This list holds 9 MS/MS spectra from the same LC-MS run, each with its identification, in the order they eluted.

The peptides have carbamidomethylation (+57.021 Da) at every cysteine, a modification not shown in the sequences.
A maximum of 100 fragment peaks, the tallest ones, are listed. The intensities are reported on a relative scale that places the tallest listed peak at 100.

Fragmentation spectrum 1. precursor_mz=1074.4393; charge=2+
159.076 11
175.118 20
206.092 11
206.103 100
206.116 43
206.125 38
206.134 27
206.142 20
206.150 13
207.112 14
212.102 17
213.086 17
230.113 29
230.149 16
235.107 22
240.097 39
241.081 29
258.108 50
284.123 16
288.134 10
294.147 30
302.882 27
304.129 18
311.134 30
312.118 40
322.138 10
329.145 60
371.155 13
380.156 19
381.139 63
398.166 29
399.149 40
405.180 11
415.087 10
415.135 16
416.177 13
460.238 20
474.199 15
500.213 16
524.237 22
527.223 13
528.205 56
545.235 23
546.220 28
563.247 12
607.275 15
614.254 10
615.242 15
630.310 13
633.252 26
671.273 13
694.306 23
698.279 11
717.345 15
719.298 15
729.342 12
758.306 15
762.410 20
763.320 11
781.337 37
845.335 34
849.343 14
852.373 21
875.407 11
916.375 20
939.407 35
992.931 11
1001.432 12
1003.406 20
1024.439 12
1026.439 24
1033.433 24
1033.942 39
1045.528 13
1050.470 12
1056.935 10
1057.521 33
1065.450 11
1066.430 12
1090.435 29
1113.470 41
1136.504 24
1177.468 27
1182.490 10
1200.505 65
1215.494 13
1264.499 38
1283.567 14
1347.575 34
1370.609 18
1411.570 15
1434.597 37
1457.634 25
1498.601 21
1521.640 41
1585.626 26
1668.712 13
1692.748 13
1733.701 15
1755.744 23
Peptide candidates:
1. QEASFSSFSSSSASSM[Oxidation]TEM[Oxidation]K (very strong, 99%)
Formula: C86H134N22O38S2
Precursor error: -1.4 ppm
Bonds covered: 16 of 19
Peak labels:
ion	m/z
a2	230.113
y2-CH4SO	230.149
b2-H2O	240.097
b2-NH3	241.081
b2	258.108
y2	294.147
internal SFS-H2O	304.129
b3-H2O	311.134
b3-NH3	312.118
internal SFS	322.138
b3	329.145
b4-H2O	398.166
b4-NH3	399.149
y3-H2O	405.180
b4	416.177
y4-CH4SO	460.238
y4	524.237
b5-H2O	545.235
b5-NH3	546.220
b5	563.247
y5-CH4SO	607.275
b6-NH3	633.252
y5	671.273
y6-CH4SO	694.306
b7-H2O	719.298
y6	758.306
y7-CH4SO	781.337
y7	845.335
y8-CH4SO	852.373
y8	916.375
y9-CH4SO	939.407
y9	1003.406
y10-CH4SO	1026.439
y10	1090.435
y11-CH4SO	1113.470
y11	1177.468
y12-CH4SO	1200.505
y12	1264.499
y13-CH4SO	1347.575
y13	1411.570
y14-CH4SO	1434.597
y14	1498.601
y15-CH4SO	1521.640
y15	1585.626
y16-CH4SO	1668.712
y17-CH4SO	1755.744

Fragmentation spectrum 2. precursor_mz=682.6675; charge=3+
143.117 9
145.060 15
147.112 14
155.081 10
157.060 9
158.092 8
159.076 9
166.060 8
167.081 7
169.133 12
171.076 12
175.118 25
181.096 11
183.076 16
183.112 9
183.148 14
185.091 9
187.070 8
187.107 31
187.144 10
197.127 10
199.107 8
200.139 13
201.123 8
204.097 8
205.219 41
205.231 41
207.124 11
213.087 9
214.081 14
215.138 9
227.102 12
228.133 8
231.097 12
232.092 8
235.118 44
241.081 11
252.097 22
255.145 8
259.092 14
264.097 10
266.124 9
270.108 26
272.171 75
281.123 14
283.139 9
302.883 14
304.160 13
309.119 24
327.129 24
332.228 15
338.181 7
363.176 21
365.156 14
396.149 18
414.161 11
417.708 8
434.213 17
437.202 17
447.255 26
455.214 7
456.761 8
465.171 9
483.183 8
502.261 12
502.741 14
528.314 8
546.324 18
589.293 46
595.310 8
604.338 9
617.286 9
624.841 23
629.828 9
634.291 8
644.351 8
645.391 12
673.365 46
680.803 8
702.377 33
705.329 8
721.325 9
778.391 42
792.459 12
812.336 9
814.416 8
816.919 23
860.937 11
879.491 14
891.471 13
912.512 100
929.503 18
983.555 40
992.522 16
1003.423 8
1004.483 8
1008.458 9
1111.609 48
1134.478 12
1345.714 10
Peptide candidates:
1. [Gln->pyro-Glu]-QASGSSAEPHQAPLLSTEPR (very strong, 99%)
Formula: C86H136N26O32
Precursor error: -0.4 ppm
Bonds covered: 14 of 19
Peak labels:
ion	m/z
internal SG	145.060
a2	155.081
y1-NH3	158.092
internal AS	159.076
y1	175.118
b2	183.076
internal LS-H2O	183.112
internal EP-CO	199.107
internal LS	201.123
internal PH-CO	207.124
internal TE-H2O	213.087
internal SGS-H2O	214.081
internal EP	227.102
internal TE	231.097
internal SGS	232.092
internal PH	235.118
b3-H2O	252.097
y2-NH3	255.145
internal HQ	266.124
b3	270.108
y2	272.171
b4-H2O	309.119
b4	327.129
internal PHQ	363.176
b5-H2O	396.149
b5	414.161
internal PHQA	434.213
y8++	456.761
b6-H2O	483.183
y4	502.261
y5	589.293
y11++	624.841
internal PHQAPL	644.351
y12++	673.365
y6	702.377
y15++	816.919
y8	912.512
y9	983.555
y10	1111.609
b12	1134.478
y12	1345.714
Likely interfering peptide: DVTKEDQGEYSFVVDGKK (3+), giving y1 147.112, y3 332.228, y4 447.255, y5 546.324, y6 645.391, y7 792.459, y8 879.491

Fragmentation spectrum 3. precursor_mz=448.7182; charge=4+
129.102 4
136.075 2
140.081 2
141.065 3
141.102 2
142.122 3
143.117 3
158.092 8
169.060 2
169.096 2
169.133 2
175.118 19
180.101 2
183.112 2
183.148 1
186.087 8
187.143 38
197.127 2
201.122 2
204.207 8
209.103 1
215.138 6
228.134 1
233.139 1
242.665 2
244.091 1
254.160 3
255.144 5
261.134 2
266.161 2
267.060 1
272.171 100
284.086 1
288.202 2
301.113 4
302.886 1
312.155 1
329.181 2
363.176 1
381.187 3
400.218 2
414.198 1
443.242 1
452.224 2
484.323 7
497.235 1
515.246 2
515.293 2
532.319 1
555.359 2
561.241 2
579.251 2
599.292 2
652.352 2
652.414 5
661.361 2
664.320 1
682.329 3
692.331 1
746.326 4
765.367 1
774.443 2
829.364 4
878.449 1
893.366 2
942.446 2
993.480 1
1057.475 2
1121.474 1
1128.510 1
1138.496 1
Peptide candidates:
1. TLNADLM[Oxidation]M[Oxidation]FAHKDPR (very strong, 99%)
Formula: C76H122N22O24S2
Precursor error: -0.4 ppm
Bonds covered: 8 of 14
Peak labels:
ion	m/z
y1-NH3	158.092
y1	175.118
internal NA	186.087
a2	187.143
b2-H2O	197.127
internal AH	209.103
b2	215.138
internal LN	228.134
y2-H2O	254.160
y2-NH3	255.144
internal HK	266.161
y2	272.171
internal NAD	301.113
b3-NH3	312.155
b3	329.181
internal HKD	381.187
b4	400.218
internal LNAD	414.198
internal AHKD	452.224
b5-H2O	497.235
b5	515.246
y4	515.293
y5	652.352

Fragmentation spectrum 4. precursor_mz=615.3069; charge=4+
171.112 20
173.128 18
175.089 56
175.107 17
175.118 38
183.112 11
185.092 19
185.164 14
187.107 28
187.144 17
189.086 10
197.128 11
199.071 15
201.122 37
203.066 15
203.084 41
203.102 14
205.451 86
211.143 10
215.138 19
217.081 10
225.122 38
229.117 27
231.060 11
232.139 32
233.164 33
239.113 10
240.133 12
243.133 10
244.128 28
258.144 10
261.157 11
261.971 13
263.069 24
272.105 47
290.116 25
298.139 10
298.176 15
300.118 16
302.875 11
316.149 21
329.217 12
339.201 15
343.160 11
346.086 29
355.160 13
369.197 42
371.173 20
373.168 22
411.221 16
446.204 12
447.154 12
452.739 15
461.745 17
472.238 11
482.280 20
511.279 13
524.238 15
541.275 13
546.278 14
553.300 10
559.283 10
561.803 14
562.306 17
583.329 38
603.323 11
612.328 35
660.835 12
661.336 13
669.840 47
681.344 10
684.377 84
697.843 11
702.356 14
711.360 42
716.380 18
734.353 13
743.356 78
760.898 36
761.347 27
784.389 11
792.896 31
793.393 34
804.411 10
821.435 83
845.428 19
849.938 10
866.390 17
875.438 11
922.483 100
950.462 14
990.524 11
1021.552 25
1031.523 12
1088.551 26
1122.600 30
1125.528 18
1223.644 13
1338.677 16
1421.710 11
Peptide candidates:
1. MASVGLSDIVM[Oxidation]DTTVTHTTIHGR (very strong, 99%)
Formula: C102H172N30O36S2
Precursor error: -0.3 ppm
Bonds covered: 19 of 22
Peak labels:
ion	m/z
internal GL	171.112
internal LS-CO	173.128
a2	175.089
internal TT-CO	175.107
y1	175.118
internal LS-H2O	183.112
internal TT-H2O	185.092
internal SV	187.107
internal TI-CO	187.144
internal DT-CO	189.086
internal TI-H2O	197.128
internal DT-H2O	199.071
internal LS	201.122
internal SD	203.066
b2	203.084
internal TT	203.102
internal TI	215.138
internal DT	217.081
internal DI	229.117
y2	232.139
internal TH	239.113
internal ASV-H2O	240.133
internal SVG	244.128
internal ASV	258.144
internal M[Oxidation]D	263.069
b3-H2O	272.105
b3	290.116
internal LSD-H2O	298.139
internal LSD	316.149
y3	369.197
b4-H2O	371.173
internal GLSD	373.168
y7++	411.221
b5	446.204
y8-H2O++	452.739
y8++	461.745
y4	482.280
y9++	511.279
b6-H2O	541.275
b6	559.283
y10++	561.803
y10++ M+1	562.306
y5	583.329
y11-H2O++	603.323
y11++	612.328
y12-H2O++	660.835
y12-H2O++ M+1	661.336
y12++	669.840
y6	684.377
y13-CH4SO++	711.360
y13-H2O++	734.353
y13++	743.356
b8	761.347
y14++	792.896
y14++ M+1	793.393
y7-NH3	804.411
y7	821.435
y8	922.483
y17++	950.462
y9	1021.552
y10	1122.600
y11	1223.644
y12	1338.677
y13-CH4SO	1421.710

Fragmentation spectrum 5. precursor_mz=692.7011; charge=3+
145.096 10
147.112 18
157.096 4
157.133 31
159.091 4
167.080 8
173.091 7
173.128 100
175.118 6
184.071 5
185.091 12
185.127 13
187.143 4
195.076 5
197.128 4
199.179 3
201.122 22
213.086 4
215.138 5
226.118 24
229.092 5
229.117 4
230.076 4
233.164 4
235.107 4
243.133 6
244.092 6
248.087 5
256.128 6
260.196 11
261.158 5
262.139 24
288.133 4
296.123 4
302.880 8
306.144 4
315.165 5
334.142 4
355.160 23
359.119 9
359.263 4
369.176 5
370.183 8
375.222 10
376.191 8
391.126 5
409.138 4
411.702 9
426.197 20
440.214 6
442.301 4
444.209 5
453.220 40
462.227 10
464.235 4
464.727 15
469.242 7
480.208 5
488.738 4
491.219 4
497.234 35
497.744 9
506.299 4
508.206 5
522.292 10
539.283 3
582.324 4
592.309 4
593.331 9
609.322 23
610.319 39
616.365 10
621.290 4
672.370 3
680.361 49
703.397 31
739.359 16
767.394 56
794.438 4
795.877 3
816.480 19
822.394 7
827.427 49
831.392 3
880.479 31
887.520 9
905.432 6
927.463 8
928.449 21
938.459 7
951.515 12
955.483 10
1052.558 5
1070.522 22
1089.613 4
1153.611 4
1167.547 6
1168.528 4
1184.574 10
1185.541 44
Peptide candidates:
1. ALPQEAAIETTAISSSM[Oxidation]VIK (very strong, 99%)
Formula: C89H154N22O32S
Precursor error: -0.3 ppm
Bonds covered: 15 of 19
Peak labels:
ion	m/z
y1	147.112
a2	157.133
b2	185.127
y2	260.196
internal SM[Oxidation]V	334.142
internal PQE	355.160
y3	359.263
internal SSSM[Oxidation]	409.138
internal PQEA	426.197
y4-CH4SO	442.301
internal PQEAA	497.234
y4	506.299
b5	539.283
a6	582.324
b6-H2O	592.309
y5	593.331
b6	610.319
y6-CH4SO	616.365
y6	680.361
y7-CH4SO	703.397
y7	767.394
b8	794.438
y8-CH4SO	816.480
y8	880.479
y9-CH4SO	887.520
y9	951.515
y10	1052.558
y11-CH4SO	1089.613
y11	1153.611
Likely interfering peptide: SLNNQFASFIDK (2+), giving b2 201.122, y2 262.139, b3 315.165, y3 375.222, y4 522.292, y5 609.322, y7 827.427, y8 955.483

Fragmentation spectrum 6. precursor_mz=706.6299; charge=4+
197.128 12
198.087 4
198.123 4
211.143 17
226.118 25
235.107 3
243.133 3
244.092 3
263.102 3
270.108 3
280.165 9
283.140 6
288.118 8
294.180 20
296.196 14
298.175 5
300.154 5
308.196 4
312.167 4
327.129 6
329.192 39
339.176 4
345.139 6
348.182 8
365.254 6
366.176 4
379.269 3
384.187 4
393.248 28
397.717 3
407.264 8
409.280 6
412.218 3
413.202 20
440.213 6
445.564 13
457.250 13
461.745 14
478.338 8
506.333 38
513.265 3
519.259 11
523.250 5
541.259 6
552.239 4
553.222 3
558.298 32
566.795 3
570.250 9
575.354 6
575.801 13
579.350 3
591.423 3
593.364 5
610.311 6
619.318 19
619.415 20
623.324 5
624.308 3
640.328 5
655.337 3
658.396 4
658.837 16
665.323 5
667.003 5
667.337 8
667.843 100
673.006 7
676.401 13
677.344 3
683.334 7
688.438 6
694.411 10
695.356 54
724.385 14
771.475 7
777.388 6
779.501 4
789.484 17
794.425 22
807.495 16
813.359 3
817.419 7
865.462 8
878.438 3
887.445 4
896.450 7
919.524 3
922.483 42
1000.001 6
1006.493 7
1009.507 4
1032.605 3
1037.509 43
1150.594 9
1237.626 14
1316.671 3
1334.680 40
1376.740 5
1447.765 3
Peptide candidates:
1. LPPVVLSTPQGTGELPSIDGAVHTQPGR (very strong, 99%)
Formula: C124H203N35O40
Precursor error: -0.8 ppm
Bonds covered: 20 of 27
Peak labels:
ion	m/z
internal PV	197.128
internal PQ-CO	198.123
b2	211.143
internal PQ	226.118
internal EL	243.133
internal DGA	244.092
internal TGE-H2O	270.108
internal LPS-H2O	280.165
internal PQG	283.140
internal TGE	288.118
internal PPV	294.180
internal PVV	296.196
internal LPS	298.175
internal GEL	300.154
b3	308.196
y3-NH3	312.167
y3	329.192
y6-H2O++	339.176
internal GTGE	345.139
y6++	348.182
a4	379.269
internal TPQG	384.187
internal PPVV	393.248
y7++	397.717
b4	407.264
internal PVVL	409.280
internal PSID	413.202
y13+++	445.564
y4	457.250
y9++	461.745
a5	478.338
b5	506.333
y10++	519.259
internal PSIDGA	541.259
y5	558.298
y11-H2O++	566.795
internal PQGTGE	570.250
y11++	575.801
a6	591.423
internal PPVVLS	593.364
y12-H2O++	610.311
y12++	619.318
b6	619.415
y13-H2O++	658.837
y13++	667.843
y20+++	673.006
y6-H2O	677.344
b7-H2O	688.438
y6	695.356
y14++	724.385
a8	779.501
b8-H2O	789.484
y7	794.425
b8	807.495
y16++	817.419
y8	865.462
y18-H2O++	887.445
y18++	896.450
y9	922.483
y20-H2O++	1000.001
b10	1032.605
y10	1037.509
y11	1150.594
y12	1237.626
y13-H2O	1316.671
y13	1334.680
b14	1376.740
y14	1447.765

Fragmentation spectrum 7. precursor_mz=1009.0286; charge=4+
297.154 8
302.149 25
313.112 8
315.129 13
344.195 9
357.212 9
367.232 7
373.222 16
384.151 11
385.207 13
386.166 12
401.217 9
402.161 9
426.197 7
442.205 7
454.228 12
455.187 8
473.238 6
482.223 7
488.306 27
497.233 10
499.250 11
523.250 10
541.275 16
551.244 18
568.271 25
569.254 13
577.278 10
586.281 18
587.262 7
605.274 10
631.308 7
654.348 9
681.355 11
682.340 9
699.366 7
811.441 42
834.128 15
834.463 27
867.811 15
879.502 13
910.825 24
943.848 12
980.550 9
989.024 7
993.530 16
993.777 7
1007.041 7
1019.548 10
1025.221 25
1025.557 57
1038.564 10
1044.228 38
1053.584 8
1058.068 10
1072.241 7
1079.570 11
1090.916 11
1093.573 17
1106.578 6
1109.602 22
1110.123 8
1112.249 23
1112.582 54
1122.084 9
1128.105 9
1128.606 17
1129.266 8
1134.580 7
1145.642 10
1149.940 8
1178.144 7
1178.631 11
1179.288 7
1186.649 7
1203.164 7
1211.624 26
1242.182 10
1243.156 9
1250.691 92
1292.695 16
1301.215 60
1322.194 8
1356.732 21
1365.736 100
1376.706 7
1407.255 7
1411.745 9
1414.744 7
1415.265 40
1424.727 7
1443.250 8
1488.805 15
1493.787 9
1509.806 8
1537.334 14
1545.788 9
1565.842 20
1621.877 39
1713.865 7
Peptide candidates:
1. IAAENSIGM[Oxidation]GPFVETPNALVIRDPITVPERPEDLEVK (strong, 90%)
Formula: C178H290N46O58S
Precursor error: -0.6 ppm
Bonds covered: 15 of 36
Peak labels:
ion	m/z
internal GPF	302.149
internal AEN	315.129
internal PFV	344.195
y3-H2O	357.212
b4	385.207
internal AAEN	386.166
internal GPFV	401.217
internal AENS	402.161
internal PFVE	473.238
b5-NH3	482.223
y4	488.306
b5	499.250
b6-H2O	568.271
b6-NH3	569.254
b6	586.281
b7-H2O	681.355
b7-NH3	682.340
b7	699.366
y14++	811.441
y22+++	834.128
y22+++ M+1	834.463
y23+++	867.811
y24+++	910.825
y25+++	943.848
y27+++	1025.221
y27+++ M+1	1025.557
y28+++	1044.228
y30+++	1112.249
y30+++ M+1	1112.582
y31+++	1149.940
y10	1211.624
y22-NH3++	1242.182
y22++	1250.691
y23++	1301.215
y24-H2O++	1356.732
y24++	1365.736
y12	1411.745
y25++	1415.265
y26++	1488.805
y27++	1537.334
y28++	1565.842
y14	1621.877

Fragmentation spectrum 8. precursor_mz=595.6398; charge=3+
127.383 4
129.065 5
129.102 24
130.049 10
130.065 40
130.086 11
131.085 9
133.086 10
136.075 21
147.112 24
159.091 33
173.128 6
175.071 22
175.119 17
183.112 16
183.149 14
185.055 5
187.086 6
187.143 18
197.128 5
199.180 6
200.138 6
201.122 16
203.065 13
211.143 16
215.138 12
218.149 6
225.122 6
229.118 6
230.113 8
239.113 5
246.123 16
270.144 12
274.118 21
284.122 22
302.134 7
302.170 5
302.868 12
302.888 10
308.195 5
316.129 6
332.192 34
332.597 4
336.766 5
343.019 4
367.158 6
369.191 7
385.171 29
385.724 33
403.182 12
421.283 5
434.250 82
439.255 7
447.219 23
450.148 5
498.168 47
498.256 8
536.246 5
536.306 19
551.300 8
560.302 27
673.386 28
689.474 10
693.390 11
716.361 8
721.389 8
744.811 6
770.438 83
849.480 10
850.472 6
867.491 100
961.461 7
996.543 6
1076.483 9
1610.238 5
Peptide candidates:
1. DSVTLSWEPPLIDGGAK (very strong, 99%)
Formula: C80H125N19O27
Precursor error: -0.9 ppm
Bonds covered: 12 of 16
Peak labels:
ion	m/z
internal GA	129.065
y1-H2O	129.102
y1-NH3	130.086
y1	147.112
immonium W	159.091
a2	175.071
internal PL-CO	183.149
b2-H2O	185.055
internal TL-CO	187.143
internal TL-H2O	197.128
y2-H2O	200.138
y2-NH3	201.122
b2	203.065
internal PL	211.143
internal TL	215.138
y2	218.149
internal ID	229.118
internal SW-CO	246.123
internal SW	274.118
b3-H2O	284.122
b3	302.134
internal TLS	302.170
internal PPL	308.195
internal WE	316.129
y4	332.192
b4-H2O	385.171
y8++	385.724
b4	403.182
internal PPLI	421.283
y9++	434.250
internal PLID	439.255
y5	447.219
b5-H2O	498.256
internal PPLID	536.306
y6	560.302
y7	673.386
y8	770.438
y9-H2O	849.480
y9-NH3	850.472
y9	867.491
y10	996.543

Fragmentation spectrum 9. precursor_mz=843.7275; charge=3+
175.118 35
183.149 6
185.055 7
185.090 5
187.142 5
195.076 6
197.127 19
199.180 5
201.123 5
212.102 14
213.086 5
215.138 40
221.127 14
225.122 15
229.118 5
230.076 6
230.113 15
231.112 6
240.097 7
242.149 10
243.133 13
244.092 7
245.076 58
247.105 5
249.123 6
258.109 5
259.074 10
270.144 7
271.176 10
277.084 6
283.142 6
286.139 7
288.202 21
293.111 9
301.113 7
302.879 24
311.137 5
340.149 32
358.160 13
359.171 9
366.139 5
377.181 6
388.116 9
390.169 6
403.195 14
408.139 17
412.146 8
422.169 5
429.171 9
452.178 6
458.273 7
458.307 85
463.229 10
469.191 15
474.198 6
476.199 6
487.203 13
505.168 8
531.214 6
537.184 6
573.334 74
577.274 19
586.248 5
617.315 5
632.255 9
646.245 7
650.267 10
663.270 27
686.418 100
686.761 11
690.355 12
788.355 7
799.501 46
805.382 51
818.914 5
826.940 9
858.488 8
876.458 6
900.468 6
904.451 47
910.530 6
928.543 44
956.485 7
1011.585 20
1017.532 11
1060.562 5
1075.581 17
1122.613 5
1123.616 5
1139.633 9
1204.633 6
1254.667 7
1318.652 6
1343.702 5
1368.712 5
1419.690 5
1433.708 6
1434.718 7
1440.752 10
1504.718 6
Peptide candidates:
1. ELDEYFTQANDQM[Oxidation]EIIDGLIR (very strong, 99%)
Formula: C109H169N27O40S
Precursor error: -5.3 ppm
Bonds covered: 13 of 20
Peak labels:
ion	m/z
y1	175.118
internal LD-CO	201.123
internal TQ-H2O	212.102
a2	215.138
internal FT-CO	221.127
b2-H2O	225.122
internal LD	229.118
internal ND	230.076
internal TQ	230.113
internal FT-H2O	231.112
b2	243.133
internal DQ	244.092
internal DE	245.076
internal FT	249.123
internal M[Oxidation]E-H2O	259.074
y2-NH3	271.176
internal M[Oxidation]E	277.084
internal YF-CO	283.142
internal IDG	286.139
y2	288.202
internal EY	293.111
internal AND	301.113
internal YF	311.137
b3-H2O	340.149
b3	358.160
internal FTQ-H2O	359.171
internal FTQ	377.181
internal M[Oxidation]EI	390.169
internal DEY	408.139
internal QAND	429.171
y4	458.307
b4-H2O	469.191
b4	487.203
internal NDQM[Oxidation]	505.168
y5	573.334
b5-H2O	632.255
b5	650.267
y6	686.418
y7	799.501
y8-H2O	910.530
y8	928.543
y9-CH4SO	1011.585
y9	1075.581
y10-CH4SO	1139.633
y11-CH4SO	1254.667
y11	1318.652
y12-CH4SO	1368.712

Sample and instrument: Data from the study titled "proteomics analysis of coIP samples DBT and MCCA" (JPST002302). This one is from Mus musculus. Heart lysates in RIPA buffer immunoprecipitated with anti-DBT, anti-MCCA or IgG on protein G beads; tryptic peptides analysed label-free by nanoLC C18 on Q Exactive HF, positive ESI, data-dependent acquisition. Sample details: genotype: wild type; treatment: anti-MCCA antibody pull-down. Digest: trypsin. How were the ions fragmented? By HCD.